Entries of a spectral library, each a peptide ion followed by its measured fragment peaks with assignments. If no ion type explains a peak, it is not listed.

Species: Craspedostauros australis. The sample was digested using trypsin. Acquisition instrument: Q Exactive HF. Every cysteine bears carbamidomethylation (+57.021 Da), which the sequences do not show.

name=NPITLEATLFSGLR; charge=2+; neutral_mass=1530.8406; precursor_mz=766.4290
Peak m/z, intensity [%], assignment
120.081, 4, Imm-F
175.119, 12, y1
183.149, 12, int. PI-CO
184.108, 8, a2
187.144, 7, int. IT-CO
195.076, 7, b2-NH3
197.129, 4, int. IT-H2O
211.145, 7, int. PI
212.103, 21, b2
215.140, 7, int. IT
294.182, 8, int. PIT-H2O
307.176, 20, b3-H2O
308.159, 43, b3-NH3
312.193, 8, int. PIT
325.186, 53, b3
345.223, 4, y3
408.224, 24, b4-H2O
409.208, 15, b4-NH3
426.234, 18, b4
432.257, 9, y4
521.308, 8, b5-H2O
579.321, 17, y5
668.360, 5, b6
692.408, 15, y6
793.454, 39, y7
864.492, 50, y8
993.534, 73, y9
1106.618, 54, y10
1189.647, 5, y11-H2O
1190.643, 6, y11-NH3
1207.664, 100, y11
1320.744, 10, y12
Est. probability: 99%

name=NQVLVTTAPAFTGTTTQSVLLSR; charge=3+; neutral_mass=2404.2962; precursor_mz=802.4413
Peak m/z, intensity [%], assignment
169.097, 23, int. AP
175.119, 32, y1
201.122, 31, int. VT
226.081, 21, b2-NH3
243.109, 98, b2
262.151, 46, y2
325.146, 26, b3-NH3
342.176, 100, b3
375.236, 37, y3
455.262, 51, b4
488.319, 37, y4
554.327, 32, b5
587.384, 19, y5
623.336, 21, y12-H2O^2+
674.419, 46, y6
780.918, 55, y15-H2O^2+
809.447, 21, b8-H2O
810.442, 21, b8-NH3
903.511, 56, y8
1004.564, 43, y9
1105.603, 31, y10
1162.649, 89, y11
1245.695, 25, y12-H2O
1263.686, 23, y12
1560.838, 26, y15-H2O
1578.834, 36, y15
Est. probability: 99%

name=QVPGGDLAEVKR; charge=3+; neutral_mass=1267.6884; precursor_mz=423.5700
Peak m/z, intensity [%], assignment
101.071, 15, a1
175.119, 65, y1
200.139, 100, a2
228.135, 27, b2
303.213, 15, y2
327.130, 44, int. PGGD
347.861, 56, y10^3+
402.283, 17, y3
472.761, 28, y9^2+
521.289, 85, y10^2+
531.328, 35, y4
602.365, 41, y5
715.446, 19, y6
887.493, 18, y8
944.515, 53, y9
Est. probability: 99%